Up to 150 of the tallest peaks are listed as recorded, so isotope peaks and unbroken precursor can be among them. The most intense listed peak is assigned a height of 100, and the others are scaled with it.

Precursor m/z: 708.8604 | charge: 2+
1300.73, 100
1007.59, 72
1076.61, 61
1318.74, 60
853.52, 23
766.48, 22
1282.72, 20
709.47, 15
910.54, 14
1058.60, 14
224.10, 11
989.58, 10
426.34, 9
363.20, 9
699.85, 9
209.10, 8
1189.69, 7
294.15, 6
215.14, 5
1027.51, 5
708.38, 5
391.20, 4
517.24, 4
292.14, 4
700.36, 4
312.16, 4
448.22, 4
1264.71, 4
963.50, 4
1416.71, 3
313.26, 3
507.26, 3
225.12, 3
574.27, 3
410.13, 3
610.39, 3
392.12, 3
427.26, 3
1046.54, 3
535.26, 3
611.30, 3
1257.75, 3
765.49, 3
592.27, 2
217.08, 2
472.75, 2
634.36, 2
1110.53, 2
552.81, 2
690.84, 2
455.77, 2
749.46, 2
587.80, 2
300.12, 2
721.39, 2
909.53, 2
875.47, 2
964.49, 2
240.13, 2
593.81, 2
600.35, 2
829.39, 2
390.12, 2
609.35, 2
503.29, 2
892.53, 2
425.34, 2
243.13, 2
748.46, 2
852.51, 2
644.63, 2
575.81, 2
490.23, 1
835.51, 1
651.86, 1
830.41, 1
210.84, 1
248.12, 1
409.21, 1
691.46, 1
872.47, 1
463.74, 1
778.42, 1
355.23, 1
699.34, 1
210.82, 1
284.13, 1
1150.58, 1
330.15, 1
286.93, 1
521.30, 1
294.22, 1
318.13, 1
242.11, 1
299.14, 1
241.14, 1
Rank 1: EIS(ph)PGSGPGEIR(+6)K(+4) - high
Monoisotopic mass: 1415.7055 Da; Error: +0.5 ppm; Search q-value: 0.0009; Source protein: Band 4.1-like protein 2 (EPB41L2, O43491); Protein positions: 713-725; Taxon: Homo sapiens; Residues whose order the peaks leave open: E1-I2, P8-E10, R12-K13
Explained peaks: y2+ = 313.26, y3+ = 426.34, y6++ = 355.23, y7+ = 766.48, y8+ = 853.52, y8++ = 427.26, y9+ = 910.54, y9++ = 455.77, y10+ = 1007.59, y11++ = 587.80, b2+ = 243.13, b3+ = 410.13, y6-H2O+ = 691.46, y7-NH3+ = 749.46, y8-H2O+ = 835.51, y9-H2O+ = 892.53, y10-H2O+ = 989.58, y11-H3PO4+ = 1076.61, y12-H3PO4+ = 1189.69, b2-H2O+ = 225.12, b3-H3PO4+ = 312.16, b3-H2O+ = 392.12, b4-H3PO4+ = 409.21, a2+ = 215.14, precursor-H2O++ = 699.85, precursor+ = 1416.71, int(PGS-H2O) = 224.10, int(PGS) = 242.11, int(PGE) = 284.13, int(PGSG) = 299.14, precursor-H2O++ isotope = 700.36

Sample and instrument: The sample was obtained from Homo sapiens. Digestion of the proteins employed trypsin. Mass spectrometer: Q Exactive HF-X. Charge deconvolution was applied to those fragments whose charge was readable.